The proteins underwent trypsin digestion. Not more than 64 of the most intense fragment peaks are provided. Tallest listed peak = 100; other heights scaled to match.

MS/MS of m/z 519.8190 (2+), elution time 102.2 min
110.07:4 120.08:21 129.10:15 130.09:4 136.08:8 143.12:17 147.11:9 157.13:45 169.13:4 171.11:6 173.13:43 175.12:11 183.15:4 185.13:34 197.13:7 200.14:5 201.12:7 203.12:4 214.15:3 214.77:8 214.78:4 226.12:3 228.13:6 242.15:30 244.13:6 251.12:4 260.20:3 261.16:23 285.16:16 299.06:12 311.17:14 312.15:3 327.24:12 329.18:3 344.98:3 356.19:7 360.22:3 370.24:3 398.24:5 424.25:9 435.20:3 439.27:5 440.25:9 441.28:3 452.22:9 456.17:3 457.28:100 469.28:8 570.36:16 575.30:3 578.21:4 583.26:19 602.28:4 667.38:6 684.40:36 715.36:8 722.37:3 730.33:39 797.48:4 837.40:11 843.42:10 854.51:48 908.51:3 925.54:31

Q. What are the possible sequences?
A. IAGINLPVNK (98%)

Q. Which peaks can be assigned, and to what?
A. y1 = 147.11; y2 = 261.16; y3 = 360.22; y4 = 457.28; y5 = 570.36; y6 = 684.40; y7 = 797.48; y8 = 854.51; y9 = 925.54; b2 = 185.13; b3 = 242.15; b5 = 469.28; y1-H2O = 129.10; y1-NH3 = 130.09; y2-NH3 = 244.13; y4-H2O = 439.27; y4-NH3 = 440.25; y6-NH3 = 667.38; y9-NH3 = 908.51; a2 = 157.13; a3 = 214.15; a5 = 441.28; internal GI-CO = 143.12; internal PV-CO = 169.13; internal GI = 171.11; internal PV = 197.13; internal IN-CO = 200.14; internal IN = 228.13; internal GIN = 285.16; internal PVN = 311.17; internal AGIN = 356.19; internal GINL = 398.24; internal NLPV = 424.25

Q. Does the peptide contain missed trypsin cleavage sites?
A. It has none.

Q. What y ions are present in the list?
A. y1, y2, y3, y4, y5, y6, y7, y8 and y9.